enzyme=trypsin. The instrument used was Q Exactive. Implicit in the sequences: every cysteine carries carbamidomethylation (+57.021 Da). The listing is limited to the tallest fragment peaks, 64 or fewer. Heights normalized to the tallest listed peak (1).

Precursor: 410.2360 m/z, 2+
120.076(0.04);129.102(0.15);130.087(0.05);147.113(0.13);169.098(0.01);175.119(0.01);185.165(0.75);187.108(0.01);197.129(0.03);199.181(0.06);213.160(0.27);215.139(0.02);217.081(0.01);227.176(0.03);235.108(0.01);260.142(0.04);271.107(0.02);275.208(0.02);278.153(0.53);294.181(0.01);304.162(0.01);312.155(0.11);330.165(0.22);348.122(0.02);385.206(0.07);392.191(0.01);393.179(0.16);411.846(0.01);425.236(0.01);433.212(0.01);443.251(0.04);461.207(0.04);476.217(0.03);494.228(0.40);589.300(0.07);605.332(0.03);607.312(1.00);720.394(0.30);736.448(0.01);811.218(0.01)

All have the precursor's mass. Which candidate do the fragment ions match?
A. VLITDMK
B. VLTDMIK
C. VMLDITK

Candidate A: VLITDMK.

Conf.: 99%
What each peak is: y1+ +K (147.113) | y2+ +M (278.153) | y3+ +D (393.179) | y4+ +T (494.228) | y5+ +I (607.312) | y5++ (304.162) | y6+ +L (720.394) | b2+ +VL (213.160) | y1-H2O+ (129.102) | y1-NH3+ (130.087) | y2-H2O+ (260.142) | y4-H2O+ (476.217) | y5-H2O+ (589.300) | a2+ (185.165) | int IT-H2O (197.129) | int LI-CO (199.181) | int IT (215.139) | int TD (217.081) | int LI (227.176) | int ITD-H2O (312.155) | int ITD (330.165) | int TDM (348.122) | int LITD (443.251) | int ITDM (461.207)